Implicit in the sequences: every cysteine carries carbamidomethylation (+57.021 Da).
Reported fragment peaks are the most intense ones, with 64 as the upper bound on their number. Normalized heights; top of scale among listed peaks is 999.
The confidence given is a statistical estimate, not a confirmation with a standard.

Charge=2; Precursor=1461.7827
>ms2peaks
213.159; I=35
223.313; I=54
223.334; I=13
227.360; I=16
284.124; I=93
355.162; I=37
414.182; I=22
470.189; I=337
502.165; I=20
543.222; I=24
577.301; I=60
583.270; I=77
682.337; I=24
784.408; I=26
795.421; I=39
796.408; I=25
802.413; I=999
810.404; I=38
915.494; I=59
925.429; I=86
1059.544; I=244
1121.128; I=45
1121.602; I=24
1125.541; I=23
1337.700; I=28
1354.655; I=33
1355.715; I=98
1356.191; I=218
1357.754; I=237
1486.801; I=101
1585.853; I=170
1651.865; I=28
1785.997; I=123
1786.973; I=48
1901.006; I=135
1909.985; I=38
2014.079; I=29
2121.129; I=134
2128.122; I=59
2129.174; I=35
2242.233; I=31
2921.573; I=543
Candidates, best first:
1) VLPADADINIDSIVEGLKGSIPQGMELK (confidence 0.90)
Mods: none
Formula: C128H216N32O43S
Calculated monoisotopic mass: 2921.5420 Da
Precursor error: +3.0 ppm
Matched intensity: 72%
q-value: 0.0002
Measured neutral mass: 2921.551 Da
Peak labels: b2 213.159, internal PAD 284.124, internal PADA 355.162, internal PQGM 414.182, internal PADAD 470.189, internal PQGME 543.222, y5 577.301, internal PADADI 583.270, b7 682.337, y7-H2O 784.408, b8 795.421, y7 802.413, y8 915.494, y10 1059.544, y21++ 1121.128, b13 1337.700, y26++ 1355.715, y13 1357.754, y14 1486.801, y15 1585.853, y17 1785.997, y18 1901.006, y19 2014.079, b21 2121.129, y20 2128.122

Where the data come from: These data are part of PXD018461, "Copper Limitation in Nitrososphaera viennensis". The specimen is from Nitrososphaera viennensis EN76. Experimental condition: strain: EN76; material: cells; treatment: copper limitation (TETA chelator); time: 13 days; extract: TRIzol protein extract. Cleavage enzyme: trypsin. Data were collected on Q Exactive Plus. Multiply charged fragments may be listed at their singly charged m/z, since the data were charge-deconvoluted.